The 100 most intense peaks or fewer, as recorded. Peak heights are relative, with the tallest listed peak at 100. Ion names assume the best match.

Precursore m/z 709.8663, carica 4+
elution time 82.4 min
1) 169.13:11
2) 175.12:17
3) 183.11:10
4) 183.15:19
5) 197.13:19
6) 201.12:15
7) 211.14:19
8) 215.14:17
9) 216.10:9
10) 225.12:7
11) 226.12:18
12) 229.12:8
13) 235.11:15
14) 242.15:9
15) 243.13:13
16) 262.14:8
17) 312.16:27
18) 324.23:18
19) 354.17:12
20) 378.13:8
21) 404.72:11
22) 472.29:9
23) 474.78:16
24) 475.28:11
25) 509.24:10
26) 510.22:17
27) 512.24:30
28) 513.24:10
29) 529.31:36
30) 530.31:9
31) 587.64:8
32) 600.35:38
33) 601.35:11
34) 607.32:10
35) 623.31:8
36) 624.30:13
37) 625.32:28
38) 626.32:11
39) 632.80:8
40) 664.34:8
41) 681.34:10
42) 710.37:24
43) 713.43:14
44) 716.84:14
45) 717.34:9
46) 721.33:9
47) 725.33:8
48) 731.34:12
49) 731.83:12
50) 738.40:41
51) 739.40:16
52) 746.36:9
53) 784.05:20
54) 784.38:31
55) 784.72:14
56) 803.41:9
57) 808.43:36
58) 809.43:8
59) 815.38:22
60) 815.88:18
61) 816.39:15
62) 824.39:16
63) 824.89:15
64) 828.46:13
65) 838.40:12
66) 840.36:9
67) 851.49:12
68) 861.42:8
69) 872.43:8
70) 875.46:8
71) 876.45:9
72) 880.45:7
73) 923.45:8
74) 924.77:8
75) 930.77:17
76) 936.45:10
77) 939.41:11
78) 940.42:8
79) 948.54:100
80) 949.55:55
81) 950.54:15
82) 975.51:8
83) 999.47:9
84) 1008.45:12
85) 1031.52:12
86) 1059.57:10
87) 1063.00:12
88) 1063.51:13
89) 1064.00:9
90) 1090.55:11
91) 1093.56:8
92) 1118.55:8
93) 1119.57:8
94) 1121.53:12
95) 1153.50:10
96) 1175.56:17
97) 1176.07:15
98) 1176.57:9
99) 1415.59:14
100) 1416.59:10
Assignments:
b2	216.10
y2	262.14
internal PVD	312.16
internal PLL	324.23
y8²⁺	474.78
y8²⁺ iso1	475.28
b5-H2O	509.24
b5-NH3	510.22
y4	512.24
y4 iso1	513.24
b6-NH3	623.31
y5	625.32
y5 iso1	626.32
b14-H2O²⁺	731.34
b14-NH3²⁺	731.83
y6	738.40
y6 iso1	739.40
b16-H2O²⁺	815.38
b16-H2O²⁺ iso1	815.88
b16-H2O²⁺ iso2	816.39
b16²⁺	824.39
b16²⁺ iso1	824.89
b8-H2O	838.40
y7	851.49
y8	948.54
y8 iso1	949.55
y8 iso2	950.54
y9-NH3	1059.57
y20-NH3²⁺	1090.55
Sequence: QSPVDIDTATAQHDPALQPLLISYDK (90%)
Formula: C125H198N32O43
Theoretical neutral mass: 2835.4291 Da
Matched intensity: 39%
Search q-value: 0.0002
Order not shown by the fragments: Q1-S2, P3-A16, L17-Q18, S23-Y24, D25-K26

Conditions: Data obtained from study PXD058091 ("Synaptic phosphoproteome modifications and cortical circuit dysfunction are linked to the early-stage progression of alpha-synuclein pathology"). The biological source of the sample is Mus musculus. Experimental condition: strain: C57; material: sensorimotor cortex homogenate; treatment: alpha-synuclein preformed fibrils; time: 3 months post-injection; extract: phosphopeptide enrichment (PolyMAC). The peptides come from proteins digested with trypsin. Spectra were acquired by HCD fragmentation; the instrument was Orbitrap Fusion Lumos.